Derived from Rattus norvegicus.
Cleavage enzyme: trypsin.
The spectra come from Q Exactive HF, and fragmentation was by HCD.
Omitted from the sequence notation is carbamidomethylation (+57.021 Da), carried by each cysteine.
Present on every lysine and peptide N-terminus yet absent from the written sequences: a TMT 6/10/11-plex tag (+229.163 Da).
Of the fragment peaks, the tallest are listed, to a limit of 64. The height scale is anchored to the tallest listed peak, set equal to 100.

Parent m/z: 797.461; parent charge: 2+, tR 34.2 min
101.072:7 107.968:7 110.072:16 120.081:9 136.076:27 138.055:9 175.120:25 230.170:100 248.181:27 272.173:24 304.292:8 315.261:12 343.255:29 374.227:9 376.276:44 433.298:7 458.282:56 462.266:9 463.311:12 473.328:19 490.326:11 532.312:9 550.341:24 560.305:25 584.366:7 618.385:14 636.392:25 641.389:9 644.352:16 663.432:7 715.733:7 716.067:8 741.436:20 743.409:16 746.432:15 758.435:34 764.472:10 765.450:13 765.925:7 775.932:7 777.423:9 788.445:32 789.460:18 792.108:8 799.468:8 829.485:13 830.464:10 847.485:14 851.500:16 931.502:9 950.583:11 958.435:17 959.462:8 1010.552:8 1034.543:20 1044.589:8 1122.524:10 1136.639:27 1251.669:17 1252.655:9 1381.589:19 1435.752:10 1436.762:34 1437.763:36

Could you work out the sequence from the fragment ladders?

A precursor at m/z 797.461 with charge 2+ means a neutral mass of 1592.907 Da.

Reading from the C-terminal end, the y series starts at water plus a proton (19.018):
y1 376.276: +357.258 = K(+229.16)
y2 463.311: +87.035 = S
y3 550.341: +87.030 = S
y4 663.432: +113.091 = L/I
y5 764.472: +101.040 = T
y6 851.500: +87.028 = S
y7 950.583: +99.083 = V
y9 1136.639: +186.056 = a gap that could be A + D, or E + G
y10 1251.669: +115.030 = a mass that would fit D
Remainder from the last y ion to MH+: 342.25 = L/I with the terminal +229.16

b ions, from the N-terminus, starting at a proton (1.007):
b1 343.255: +342.248 = L/I with the terminal +229.16
b2 458.282: +115.027 = a mass that would fit D
b ion 644.352: +186.070 = a gap that could be W, or A + D, or E + G
b ion 743.409: +99.057 = V
b ion 931.502: +188.093 = a gap that could be S + T
b ion 1044.589: +113.087 = L/I
From the last b ion up to MH+ less water: 531.32 = an unresolved gap

These steps get as far as L(115.027 Da)(186.070 Da)VSTLSSK, leaving the gaps open. L stands for leucine or isoleucine, which have the same mass.

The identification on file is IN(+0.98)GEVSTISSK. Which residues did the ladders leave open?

115.027 = N(+0.98) (calculated 115.027)
186.070 = GE (calculated 186.064)
Whole peptide: calculated 1592.903 Da, measured 1592.907.

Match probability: 99%
Identified fragments: intact tag (230.170) | a1+ (315.261) | b1+ (343.255) | y5-NH3++ (374.227) | y1+ (376.276) | b2+ (458.282) | y2+ (463.311) | y3+ (550.341) | y9-NH3++ (560.305) | b4+ (644.352) | y4+ (663.432) | b5+ (743.409) | y5+ (764.472) | precursor-H2O++ (788.445) | y6+ (851.500) | b7+ (931.502) | y7+ (950.583) | b8+ (1044.589) | y9+ (1136.639) | y10+ (1251.669)